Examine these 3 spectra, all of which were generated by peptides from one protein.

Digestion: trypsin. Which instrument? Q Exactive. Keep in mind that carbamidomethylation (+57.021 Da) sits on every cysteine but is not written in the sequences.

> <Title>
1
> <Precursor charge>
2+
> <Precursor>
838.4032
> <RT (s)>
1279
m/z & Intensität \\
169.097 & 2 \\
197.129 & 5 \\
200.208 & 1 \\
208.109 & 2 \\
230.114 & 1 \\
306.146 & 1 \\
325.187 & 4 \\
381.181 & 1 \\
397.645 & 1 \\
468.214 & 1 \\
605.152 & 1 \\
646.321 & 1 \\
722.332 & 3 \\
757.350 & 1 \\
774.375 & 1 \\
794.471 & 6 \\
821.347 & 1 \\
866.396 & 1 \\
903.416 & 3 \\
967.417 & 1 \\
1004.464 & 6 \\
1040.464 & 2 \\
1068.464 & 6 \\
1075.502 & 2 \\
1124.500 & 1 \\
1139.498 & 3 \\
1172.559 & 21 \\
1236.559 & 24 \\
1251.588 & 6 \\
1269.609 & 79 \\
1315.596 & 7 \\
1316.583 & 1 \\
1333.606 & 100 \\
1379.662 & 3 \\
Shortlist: {"ITQPPATEQQNSSM(ox)K": "almost certain"}
Fragment annotation: 169.097 (int. PA); 197.129 (b2-H2O); 230.114 (int. TQ); 325.187 (b3-H2O); 381.181 (y3); 468.214 (y4); 646.321 (y6-CH4SO); 722.332 (y13-H2O²⁺); 774.375 (y7-CH4SO); 821.347 (y7-NH3); 903.416 (y8-CH4SO); 967.417 (y8); 1004.464 (y9-CH4SO); 1068.464 (y9); 1075.502 (y10-CH4SO); 1139.498 (y10); 1172.559 (y11-CH4SO); 1236.559 (y11); 1269.609 (y12-CH4SO); 1315.596 (y12-H2O); 1316.583 (y12-NH3); 1333.606 (y12)

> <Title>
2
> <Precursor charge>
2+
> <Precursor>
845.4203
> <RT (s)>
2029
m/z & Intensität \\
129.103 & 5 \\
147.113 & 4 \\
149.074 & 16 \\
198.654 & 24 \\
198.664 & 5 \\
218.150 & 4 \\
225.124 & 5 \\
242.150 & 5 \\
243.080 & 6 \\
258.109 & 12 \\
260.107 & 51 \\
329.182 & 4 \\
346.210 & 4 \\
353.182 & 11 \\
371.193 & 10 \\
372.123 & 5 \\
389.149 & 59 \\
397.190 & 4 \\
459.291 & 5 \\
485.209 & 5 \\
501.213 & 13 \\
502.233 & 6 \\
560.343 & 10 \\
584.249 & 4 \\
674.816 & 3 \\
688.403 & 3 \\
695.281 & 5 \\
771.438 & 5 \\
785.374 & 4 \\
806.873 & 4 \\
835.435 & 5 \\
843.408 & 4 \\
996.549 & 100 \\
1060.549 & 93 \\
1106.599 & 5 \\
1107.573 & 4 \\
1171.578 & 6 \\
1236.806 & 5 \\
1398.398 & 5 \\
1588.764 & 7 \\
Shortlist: {"MQELQPQM(ox)QTIQAK": "almost certain"}
Fragment annotation: 129.103 (y1-H2O); 147.113 (y1); 218.150 (y2); 242.150 (int. LQ); 243.080 (b2-NH3); 258.109 (int. QE); 260.107 (b2); 329.182 (y3-NH3); 346.210 (y3); 353.182 (int. QEL-H2O); 371.193 (int. QEL); 372.123 (b3-NH3); 389.149 (b3); 459.291 (y4); 485.209 (b4-NH3); 501.213 (int. QPQM(ox)); 502.233 (b4); 560.343 (y5); 688.403 (y6); 771.438 (y7-CH4SO); 835.435 (y7); 996.549 (y9-CH4SO); 1060.549 (y9); 1171.578 (y10-NH3)

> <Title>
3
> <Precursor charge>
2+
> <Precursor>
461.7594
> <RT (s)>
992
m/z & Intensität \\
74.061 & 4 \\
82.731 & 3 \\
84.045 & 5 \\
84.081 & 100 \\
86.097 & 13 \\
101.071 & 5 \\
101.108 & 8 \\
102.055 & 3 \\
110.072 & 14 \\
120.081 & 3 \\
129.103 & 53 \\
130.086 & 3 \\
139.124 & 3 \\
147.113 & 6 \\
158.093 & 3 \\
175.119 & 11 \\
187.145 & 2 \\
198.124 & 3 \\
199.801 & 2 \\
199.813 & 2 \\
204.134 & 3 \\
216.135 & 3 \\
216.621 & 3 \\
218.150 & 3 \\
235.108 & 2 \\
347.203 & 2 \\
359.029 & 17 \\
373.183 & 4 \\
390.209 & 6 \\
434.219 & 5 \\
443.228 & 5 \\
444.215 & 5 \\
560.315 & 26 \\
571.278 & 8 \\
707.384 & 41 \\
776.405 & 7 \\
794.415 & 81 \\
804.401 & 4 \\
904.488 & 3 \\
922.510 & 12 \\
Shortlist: {"KSFVASQR": "almost certain"}
Fragment annotation: 84.045 (immonium Q-NH3); 84.081 (immonium K-NH3); 101.071 (immonium Q); 101.108 (a1); 120.081 (immonium F); 158.093 (y1-NH3); 175.119 (y1); 198.124 (b2-H2O); 216.135 (b2); 235.108 (int. SF); 373.183 (y3-NH3); 390.209 (y3); 560.315 (y5); 707.384 (y6); 776.405 (y7-H2O); 794.415 (y7); 922.510 (prec)

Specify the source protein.
Membrane protein insertase YidC (yidC, A0A0B7GU02, Treponema phagedenis).

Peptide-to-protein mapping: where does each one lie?
KSFVASQR (410-417), MQELQPQMQTIQAK (418-431), ITQPPATEQQNSSMK (532-546).

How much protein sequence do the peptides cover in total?
Sequence coverage: 37/609 residues, 6%.